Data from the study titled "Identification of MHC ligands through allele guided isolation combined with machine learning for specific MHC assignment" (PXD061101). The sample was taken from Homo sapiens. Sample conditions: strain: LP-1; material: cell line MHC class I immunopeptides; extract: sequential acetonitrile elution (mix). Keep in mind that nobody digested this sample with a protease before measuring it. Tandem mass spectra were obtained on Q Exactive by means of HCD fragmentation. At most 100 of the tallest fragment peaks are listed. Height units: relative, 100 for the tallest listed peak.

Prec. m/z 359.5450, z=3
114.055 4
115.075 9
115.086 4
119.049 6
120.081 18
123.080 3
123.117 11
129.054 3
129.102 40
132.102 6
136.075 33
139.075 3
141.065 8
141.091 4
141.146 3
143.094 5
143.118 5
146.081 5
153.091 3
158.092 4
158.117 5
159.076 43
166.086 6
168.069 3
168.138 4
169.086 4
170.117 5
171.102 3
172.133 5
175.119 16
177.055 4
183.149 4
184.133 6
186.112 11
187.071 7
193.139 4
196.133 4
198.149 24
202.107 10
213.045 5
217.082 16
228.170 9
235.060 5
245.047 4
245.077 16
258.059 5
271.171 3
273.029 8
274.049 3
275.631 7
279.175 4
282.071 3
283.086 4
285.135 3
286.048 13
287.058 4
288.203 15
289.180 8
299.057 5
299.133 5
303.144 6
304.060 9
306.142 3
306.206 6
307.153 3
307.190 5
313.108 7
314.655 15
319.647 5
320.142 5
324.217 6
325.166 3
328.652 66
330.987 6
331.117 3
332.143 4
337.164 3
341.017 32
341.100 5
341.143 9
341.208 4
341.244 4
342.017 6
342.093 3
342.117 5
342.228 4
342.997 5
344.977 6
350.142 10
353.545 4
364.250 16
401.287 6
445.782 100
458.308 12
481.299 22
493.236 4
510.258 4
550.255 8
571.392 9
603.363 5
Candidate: DAYRLGILR - very high, 99%
Molecular formula: C48H81N15O13; Monoisotopic mass: 1075.6138 Da; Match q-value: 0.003; Taxon: Homo sapiens; Observed mass: 1075.613 Da
Fragment matches: imm. Y at 136.08, y1-NH3+ at 158.09, a2+ at 159.08, y1+ at 175.12, b2+ at 187.07, y2+ at 288.20, precursor-H2O+++ at 353.55, y6++ at 364.25, y3+ at 401.29, y7++ at 445.78, y4+ at 458.31, y8++ at 481.30, y5+ at 571.39